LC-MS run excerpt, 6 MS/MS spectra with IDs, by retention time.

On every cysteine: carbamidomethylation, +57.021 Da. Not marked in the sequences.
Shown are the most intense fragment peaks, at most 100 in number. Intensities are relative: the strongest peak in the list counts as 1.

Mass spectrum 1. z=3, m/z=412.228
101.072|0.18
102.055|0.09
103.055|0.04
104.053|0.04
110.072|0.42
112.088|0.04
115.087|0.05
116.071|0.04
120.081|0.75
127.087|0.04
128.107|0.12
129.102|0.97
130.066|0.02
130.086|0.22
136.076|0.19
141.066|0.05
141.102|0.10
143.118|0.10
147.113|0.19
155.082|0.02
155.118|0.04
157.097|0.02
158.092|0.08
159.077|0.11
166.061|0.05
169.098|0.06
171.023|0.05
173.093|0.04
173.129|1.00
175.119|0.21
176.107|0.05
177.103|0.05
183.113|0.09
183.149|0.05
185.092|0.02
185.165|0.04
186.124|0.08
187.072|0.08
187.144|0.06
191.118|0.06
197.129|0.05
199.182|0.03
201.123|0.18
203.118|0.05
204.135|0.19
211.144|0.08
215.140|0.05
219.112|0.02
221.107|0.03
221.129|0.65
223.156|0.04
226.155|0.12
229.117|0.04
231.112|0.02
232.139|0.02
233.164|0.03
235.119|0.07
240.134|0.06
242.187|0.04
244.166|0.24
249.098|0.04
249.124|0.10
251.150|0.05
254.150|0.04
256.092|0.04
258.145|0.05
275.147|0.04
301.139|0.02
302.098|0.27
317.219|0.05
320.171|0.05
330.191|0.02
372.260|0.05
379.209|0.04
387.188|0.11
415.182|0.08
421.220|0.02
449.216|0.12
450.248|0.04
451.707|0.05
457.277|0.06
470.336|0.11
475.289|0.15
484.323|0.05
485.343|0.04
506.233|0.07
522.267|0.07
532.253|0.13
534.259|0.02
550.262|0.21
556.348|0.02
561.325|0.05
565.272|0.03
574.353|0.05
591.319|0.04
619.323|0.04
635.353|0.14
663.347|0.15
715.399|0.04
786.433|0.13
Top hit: TVTFAN(deam)DLKPK
Conf.: 0.99
Mods: deamidation on N6; Molecular formula: C56H91N13O18; Protein's organism: Homo sapiens; Precursor neutral mass: 1233.662 Da; Stretches of unproven order: T1-V2, T3-F4, N6-D7
Annotated peaks: 147.113: y1 +K, 244.166: y2 +P, 372.260: y3 +K, 485.343: y4 +L, 715.399: y6 +N(deam)D, 786.433: y7 +A, 201.123: b2 +TV, 129.102: y1-H2O, 130.086: y1-NH3, 226.155: y2-H2O, 183.113: b2-H2O, 173.129: a2, 302.098: AN(deam)D internal, 415.182: AN(deam)DL internal, 120.081: imm F

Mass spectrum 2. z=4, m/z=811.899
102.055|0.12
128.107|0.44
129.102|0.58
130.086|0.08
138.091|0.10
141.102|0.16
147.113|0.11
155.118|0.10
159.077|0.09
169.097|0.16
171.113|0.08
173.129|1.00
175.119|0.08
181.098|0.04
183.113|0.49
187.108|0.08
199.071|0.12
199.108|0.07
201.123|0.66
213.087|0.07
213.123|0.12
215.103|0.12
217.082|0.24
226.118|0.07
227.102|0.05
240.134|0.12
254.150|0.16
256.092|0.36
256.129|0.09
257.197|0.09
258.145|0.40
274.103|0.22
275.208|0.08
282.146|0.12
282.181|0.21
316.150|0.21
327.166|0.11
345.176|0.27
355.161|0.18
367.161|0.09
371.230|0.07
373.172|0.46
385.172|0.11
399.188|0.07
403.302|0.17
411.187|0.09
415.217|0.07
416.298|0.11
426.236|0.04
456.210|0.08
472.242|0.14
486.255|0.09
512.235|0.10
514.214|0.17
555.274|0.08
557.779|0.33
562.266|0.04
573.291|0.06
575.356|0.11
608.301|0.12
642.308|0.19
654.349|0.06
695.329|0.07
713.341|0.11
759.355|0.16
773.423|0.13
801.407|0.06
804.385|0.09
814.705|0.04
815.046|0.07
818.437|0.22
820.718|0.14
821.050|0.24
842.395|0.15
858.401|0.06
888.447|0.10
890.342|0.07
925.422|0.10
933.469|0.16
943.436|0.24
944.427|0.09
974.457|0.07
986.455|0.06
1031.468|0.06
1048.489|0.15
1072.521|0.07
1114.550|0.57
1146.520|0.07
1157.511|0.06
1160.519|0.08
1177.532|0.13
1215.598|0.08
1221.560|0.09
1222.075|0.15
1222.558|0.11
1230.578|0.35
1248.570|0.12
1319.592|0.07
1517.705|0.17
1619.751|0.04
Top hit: VTVDTGVIPASEEKAETPTAAEDDNEGDKKK
Conf.: 0.99
Mods: none; Molecular formula: C135H222N36O56; Protein's organism: Homo sapiens; Precursor neutral mass: 3243.567 Da; Stretches of unproven order: V1-T2, V3-D4, T5-G6, P9-A10, S11-T17, P18-T19, N25-E26, G27-D28
Annotated peaks: 147.113: y1 +K, 275.208: y2 +K, 403.302: y3 +K, 575.356: y5 +GD, 818.437: y7 +NE, 933.469: y8 +D, 1048.489: y9 +D, 1177.532: y10 +E, 1248.570: y11 +A, 1319.592: y12 +A, 1517.705: y14 +PT, 759.355: y14++, 1146.520: y21++, 1230.578: y23++ +PA, 820.718: y23+++, 858.401: y24+++ +I, 201.123: b2 +VT, 415.217: b4 +VD, 573.291: b6 +TG, 129.102: y1-H2O, 130.086: y1-NH3, 257.197: y2-H2O, 801.407: y7-NH3, 1031.468: y9-NH3, 1160.519: y10-NH3, 1221.560: y23-H2O++, 1222.075: y23-NH3++, 183.113: b2-H2O, 282.181: b3-H2O, 555.274: b6-H2O, 654.349: b7-H2O, 173.129: a2, 240.134: TGV-H2O internal, 256.092: DTG-H2O internal, 256.129: PAS internal, 258.145: TGV internal, 274.103: DTG internal, 316.150: TVD internal, 371.230: TGVI internal, 373.172: VDTG internal, 385.172: PASE internal, 399.188: AETP internal, 514.214: PASEE internal, 642.308: PASEEK internal, 102.055: imm E, 821.050: y23+++ isotope

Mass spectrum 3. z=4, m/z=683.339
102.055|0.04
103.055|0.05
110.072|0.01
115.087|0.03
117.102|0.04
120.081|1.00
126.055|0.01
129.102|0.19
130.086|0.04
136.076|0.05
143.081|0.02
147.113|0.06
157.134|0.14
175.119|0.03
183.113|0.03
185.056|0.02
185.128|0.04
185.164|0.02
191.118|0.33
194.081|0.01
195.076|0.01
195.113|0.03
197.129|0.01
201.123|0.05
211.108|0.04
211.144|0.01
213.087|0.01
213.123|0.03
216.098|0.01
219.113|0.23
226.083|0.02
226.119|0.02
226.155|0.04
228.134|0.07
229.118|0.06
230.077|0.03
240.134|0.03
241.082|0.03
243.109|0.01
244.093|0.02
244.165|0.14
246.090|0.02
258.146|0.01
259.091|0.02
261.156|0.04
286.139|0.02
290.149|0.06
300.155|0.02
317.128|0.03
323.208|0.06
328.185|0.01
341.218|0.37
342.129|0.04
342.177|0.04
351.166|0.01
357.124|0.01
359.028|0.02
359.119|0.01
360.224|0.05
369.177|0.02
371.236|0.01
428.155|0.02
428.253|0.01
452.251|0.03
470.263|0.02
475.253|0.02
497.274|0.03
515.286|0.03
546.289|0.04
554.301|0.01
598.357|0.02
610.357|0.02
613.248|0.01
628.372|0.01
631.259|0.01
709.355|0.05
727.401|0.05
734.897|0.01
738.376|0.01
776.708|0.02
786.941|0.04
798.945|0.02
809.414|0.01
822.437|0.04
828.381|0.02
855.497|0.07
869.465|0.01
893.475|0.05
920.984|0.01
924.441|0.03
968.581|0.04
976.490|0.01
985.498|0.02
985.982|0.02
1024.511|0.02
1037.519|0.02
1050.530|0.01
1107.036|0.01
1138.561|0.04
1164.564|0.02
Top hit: FAALDNEEEDKEEEIIKEKEPPK
Conf.: 0.99
Mods: none; Molecular formula: C119H188N28O45; Protein's organism: Homo sapiens; Precursor neutral mass: 2729.327 Da; Stretches of unproven order: F1-A2, N6-E7, E9-D10, E12-I15
Annotated peaks: 147.113: y1 +K, 244.165: y2 +P, 341.218: y3 +P, 470.263: y4 +E, 598.357: y5 +K, 727.401: y6 +E, 855.497: y7 +K, 428.253: y7++, 968.581: y8 +I, 734.897: y12++, 798.945: y13++ +K, 920.984: y15++ +ED, 985.498: y16++ +E, 1107.036: y18++ +NE, 738.376: y18+++, 1164.564: y19++ +D, 776.708: y19+++, 219.113: b2 +FA, 290.149: b3 +A, 129.102: y1-H2O, 130.086: y1-NH3, 226.155: y2-H2O, 323.208: y3-H2O, 452.251: y4-H2O, 976.490: y16-H2O++, 191.118: a2, 115.087: AA-CO internal, 143.081: AA internal, 157.134: AL-CO internal, 185.128: AL internal, 195.113: PP internal, 201.123: LD-CO internal, 216.098: NE-CO internal, 226.083: NE-H2O internal, 229.118: LD internal, 230.077: DN internal, 240.134: KE-H2O internal, 241.082: EE-H2O internal, 244.093: NE internal, 258.146: KE internal, 259.091: EE internal, 300.155: ALD internal, 359.119: DNE internal, 515.286: KEKE internal, 102.055: imm E, 120.081: imm F

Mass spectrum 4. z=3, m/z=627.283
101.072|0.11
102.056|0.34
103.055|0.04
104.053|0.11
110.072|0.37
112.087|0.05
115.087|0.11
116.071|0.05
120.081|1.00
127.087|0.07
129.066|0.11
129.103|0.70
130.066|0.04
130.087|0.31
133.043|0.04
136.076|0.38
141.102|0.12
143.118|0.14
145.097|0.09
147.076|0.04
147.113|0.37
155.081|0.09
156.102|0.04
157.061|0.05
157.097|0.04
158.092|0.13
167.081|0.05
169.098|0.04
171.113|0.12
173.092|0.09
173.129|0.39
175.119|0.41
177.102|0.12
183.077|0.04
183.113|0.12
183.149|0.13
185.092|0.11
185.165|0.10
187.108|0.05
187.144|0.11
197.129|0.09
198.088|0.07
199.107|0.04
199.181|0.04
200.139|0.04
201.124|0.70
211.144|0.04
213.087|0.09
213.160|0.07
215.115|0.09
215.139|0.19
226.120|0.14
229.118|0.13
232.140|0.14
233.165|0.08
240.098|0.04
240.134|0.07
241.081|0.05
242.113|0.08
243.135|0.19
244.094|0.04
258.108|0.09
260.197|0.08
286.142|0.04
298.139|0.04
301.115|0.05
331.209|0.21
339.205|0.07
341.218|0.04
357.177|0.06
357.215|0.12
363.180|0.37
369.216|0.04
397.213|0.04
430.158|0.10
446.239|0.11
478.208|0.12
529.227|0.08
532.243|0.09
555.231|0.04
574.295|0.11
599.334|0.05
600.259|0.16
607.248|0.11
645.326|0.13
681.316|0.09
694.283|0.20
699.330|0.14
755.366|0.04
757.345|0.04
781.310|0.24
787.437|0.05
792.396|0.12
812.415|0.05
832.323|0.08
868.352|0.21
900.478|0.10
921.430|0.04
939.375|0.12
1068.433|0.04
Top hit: N(deam)GQEVAVLEASSSEDMGR
Conf.: 0.95
Mods: deamidation on N1; Molecular formula: C74H122N22O33S; Protein's organism: Homo sapiens; Precursor neutral mass: 1878.827 Da; Stretches of unproven order: N1-Q3
Annotated peaks: 175.119: y1 +R, 232.140: y2 +G, 363.180: y3 +M, 478.208: y4 +D, 607.248: y5 +E, 694.283: y6 +S, 781.310: y7 +S, 868.352: y8 +S, 939.375: y9 +A, 1068.433: y10 +E, 301.115: b3 +N(deam)GQ, 430.158: b4 +E, 529.227: b5 +V, 600.259: b6 +A, 699.330: b7 +V, 812.415: b8 +L, 158.092: y1-NH3, 215.115: y2-NH3, 681.316: b7-H2O, 357.177: QEV internal, 101.072: imm Q, 102.056: imm E, 104.053: imm M, 112.087: imm R-NH3

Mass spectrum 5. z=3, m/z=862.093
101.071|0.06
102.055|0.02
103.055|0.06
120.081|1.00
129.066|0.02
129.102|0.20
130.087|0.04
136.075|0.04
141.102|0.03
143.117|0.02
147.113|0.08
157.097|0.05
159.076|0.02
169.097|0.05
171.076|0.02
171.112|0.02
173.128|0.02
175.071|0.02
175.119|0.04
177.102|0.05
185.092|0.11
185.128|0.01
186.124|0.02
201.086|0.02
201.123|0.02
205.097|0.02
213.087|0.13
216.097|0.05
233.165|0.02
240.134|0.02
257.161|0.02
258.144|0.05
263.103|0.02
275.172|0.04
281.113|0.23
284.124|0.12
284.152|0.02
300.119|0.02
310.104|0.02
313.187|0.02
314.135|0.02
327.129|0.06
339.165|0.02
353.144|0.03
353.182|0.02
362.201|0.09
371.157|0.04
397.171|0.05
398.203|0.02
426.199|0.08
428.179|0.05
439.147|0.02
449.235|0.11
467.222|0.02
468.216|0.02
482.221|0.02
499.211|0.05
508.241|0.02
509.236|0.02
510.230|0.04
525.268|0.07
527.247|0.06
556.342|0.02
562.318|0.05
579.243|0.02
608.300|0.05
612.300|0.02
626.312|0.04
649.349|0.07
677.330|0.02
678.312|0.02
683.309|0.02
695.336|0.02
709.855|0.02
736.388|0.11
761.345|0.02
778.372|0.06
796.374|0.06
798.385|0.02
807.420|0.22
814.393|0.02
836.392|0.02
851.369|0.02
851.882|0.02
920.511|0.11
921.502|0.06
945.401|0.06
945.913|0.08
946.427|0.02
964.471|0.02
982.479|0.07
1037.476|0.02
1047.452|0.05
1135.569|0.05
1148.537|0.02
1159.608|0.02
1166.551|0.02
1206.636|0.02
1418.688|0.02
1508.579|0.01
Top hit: TPN(deam)NVVSTPAPSPDASQLASSLSSQK
Conf.: 0.85
Other contenders: TPNN(deam)VVSTPAPSPDASQLASSLSSQK - 0.15
Mods: deamidation on N3; Molecular formula: C108H178N30O43; Protein's organism: Homo sapiens; Precursor neutral mass: 2583.257 Da; Stretches of unproven order: T1-N3, S7-T8, P9-A10, P11-S12, P13-D14, A15-Q17
Annotated peaks (top candidate): 147.113: y1 +K, 275.172: y2 +Q, 362.201: y3 +S, 449.235: y4 +S, 562.318: y5 +L, 649.349: y6 +S, 736.388: y7 +S, 807.420: y8 +A, 920.511: y9 +L, 1206.636: y12 +ASQ, 1418.688: y14 +PD, 709.855: y14++, 314.135: b3 +TPN(deam), 428.179: b4 +N, 527.247: b5 +V, 626.312: b6 +V, 814.393: b8 +ST, 982.479: b10 +PA, 1166.551: b12 +PS, 129.102: y1-H2O, 130.087: y1-NH3, 257.161: y2-H2O, 258.144: y2-NH3, 509.236: b5-H2O, 608.300: b6-H2O, 695.336: b7-H2O, 796.374: b8-H2O, 964.471: b10-H2O, 1148.537: b12-H2O, 171.112: a2, 284.124: PDA internal, 300.119: SPD internal, 313.187: NVV internal, 327.129: PN(deam)N internal, 353.182: PAPS internal, 371.157: SPDA internal, 397.171: PSPD internal, 426.199: PN(deam)NV internal, 499.211: PDASQ internal, 525.268: PN(deam)NVV internal, 612.300: PN(deam)NVVS internal, 101.071: imm Q

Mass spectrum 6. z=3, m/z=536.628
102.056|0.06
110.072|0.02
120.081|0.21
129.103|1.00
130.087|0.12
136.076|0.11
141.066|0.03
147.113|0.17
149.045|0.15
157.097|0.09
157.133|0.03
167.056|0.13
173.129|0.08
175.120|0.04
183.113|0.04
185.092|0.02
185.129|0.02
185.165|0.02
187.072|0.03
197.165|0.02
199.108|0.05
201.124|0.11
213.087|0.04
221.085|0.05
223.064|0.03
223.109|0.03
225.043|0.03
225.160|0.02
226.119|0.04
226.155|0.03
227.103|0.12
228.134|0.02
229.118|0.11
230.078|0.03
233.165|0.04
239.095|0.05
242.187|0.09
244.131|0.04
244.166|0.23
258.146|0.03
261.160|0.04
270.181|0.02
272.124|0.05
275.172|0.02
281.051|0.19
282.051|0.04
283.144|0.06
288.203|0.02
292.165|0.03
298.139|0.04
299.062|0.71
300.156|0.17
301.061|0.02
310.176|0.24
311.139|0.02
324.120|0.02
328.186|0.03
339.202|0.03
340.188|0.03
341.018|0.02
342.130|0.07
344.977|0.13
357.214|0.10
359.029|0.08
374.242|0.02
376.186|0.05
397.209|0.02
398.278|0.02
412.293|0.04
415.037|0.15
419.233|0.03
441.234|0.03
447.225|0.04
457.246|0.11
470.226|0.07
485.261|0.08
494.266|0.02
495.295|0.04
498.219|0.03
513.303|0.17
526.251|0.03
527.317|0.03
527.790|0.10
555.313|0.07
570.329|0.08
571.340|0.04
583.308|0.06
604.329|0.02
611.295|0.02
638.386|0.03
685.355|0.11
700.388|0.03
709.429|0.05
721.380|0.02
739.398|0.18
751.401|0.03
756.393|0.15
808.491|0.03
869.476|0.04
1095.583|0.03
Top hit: GVLKDPEIADLFYK
Conf.: 0.99
Mods: none; Molecular formula: C76H118N16O22; Protein's organism: Homo sapiens; Precursor neutral mass: 1606.862 Da; Stretches of unproven order: G1-V2, P6-E7
Annotated peaks: 147.113: y1 +K, 310.176: y2 +Y, 457.246: y3 +F, 570.329: y4 +L, 685.355: y5 +D, 756.393: y6 +A, 869.476: y7 +I, 1095.583: y9 +PE, 157.097: b2 +GV, 270.181: b3 +L, 398.278: b4 +K, 513.303: b5 +D, 739.398: b7 +PE, 130.087: y1-NH3, 292.165: y2-H2O, 495.295: b5-H2O, 129.103: a2, 242.187: a3, 300.156: IAD internal, 324.120: DPE-H2O internal, 340.188: PEI internal, 342.130: DPE internal, 357.214: LKD internal, 376.186: DLF internal, 447.225: ADLF internal, 470.226: KDPE internal, 526.251: PEIAD internal, 102.056: imm E, 120.081: imm F, 136.076: imm Y

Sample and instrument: Sample source (organism): Homo sapiens. Proteome profiling of primary human endothelial cells and fibroblasts activated with interleukin 1-beta, fractionated into secreted, cytoplasmic and nuclear proteins and quantified label-free. This dataset holds the nuclear protein fraction of untreated (control) normal human dermal fibroblasts. Sample details: material: primary fibroblasts; treatment: untreated control; extract: nuclear protein fraction; method: LC-MS/MS Q Exactive, data-dependent, label-free. The protein sample was treated with trypsin for digestion. Which fragmentation method? HCD.